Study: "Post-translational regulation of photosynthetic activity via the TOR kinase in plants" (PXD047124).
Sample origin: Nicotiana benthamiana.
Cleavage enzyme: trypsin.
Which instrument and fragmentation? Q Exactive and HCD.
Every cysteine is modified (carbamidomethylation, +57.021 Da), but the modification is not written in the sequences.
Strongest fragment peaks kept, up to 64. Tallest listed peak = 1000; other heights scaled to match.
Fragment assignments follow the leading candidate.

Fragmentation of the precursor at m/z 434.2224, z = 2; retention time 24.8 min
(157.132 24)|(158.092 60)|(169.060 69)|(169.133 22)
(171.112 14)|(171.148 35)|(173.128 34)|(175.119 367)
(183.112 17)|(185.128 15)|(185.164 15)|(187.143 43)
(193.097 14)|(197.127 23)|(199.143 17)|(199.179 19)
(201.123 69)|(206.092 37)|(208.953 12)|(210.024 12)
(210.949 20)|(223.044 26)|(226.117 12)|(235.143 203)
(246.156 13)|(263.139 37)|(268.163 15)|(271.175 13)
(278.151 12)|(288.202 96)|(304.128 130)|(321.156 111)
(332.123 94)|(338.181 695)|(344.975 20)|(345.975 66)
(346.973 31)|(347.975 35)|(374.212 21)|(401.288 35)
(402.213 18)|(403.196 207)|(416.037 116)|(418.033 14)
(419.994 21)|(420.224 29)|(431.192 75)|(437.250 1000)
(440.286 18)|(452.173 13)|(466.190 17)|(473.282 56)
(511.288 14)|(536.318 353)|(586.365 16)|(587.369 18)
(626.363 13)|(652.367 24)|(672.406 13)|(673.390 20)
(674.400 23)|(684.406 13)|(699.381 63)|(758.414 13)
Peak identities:
- y(1), 175.119
- y(2), 338.181
- y(3), 437.250
- y(4), 536.318
- y(5), 699.381
- b(2), 169.060
- b(3), 332.123
- b(4), 431.192
- y(1)-NH3, 158.092
- y(2)-NH3, 321.156
- y(3)-NH3, 420.224
- a(3), 304.128
- a(4), 403.196
- internal-VV-CO, 171.148
- internal-VV, 199.143
- internal-YV-CO, 235.143
- internal-YV, 263.139
Peptide: [Gln->pyro-Glu]-QGYVVYR
ID confidence: high
Chemical formula: C41H58N10O11 | Calculated mass: 866.4287 Da | Error: +1.8 ppm | Precursor neutral mass: 866.430 Da | Order taken from the database: Q1-G2
Probable co-eluting peptide: DKPVALSIVQAR (3+, m/z 432.93): y(2) 246.156, y(3) 374.212, y(4) 473.282, b(5) 511.288, y(5) 586.365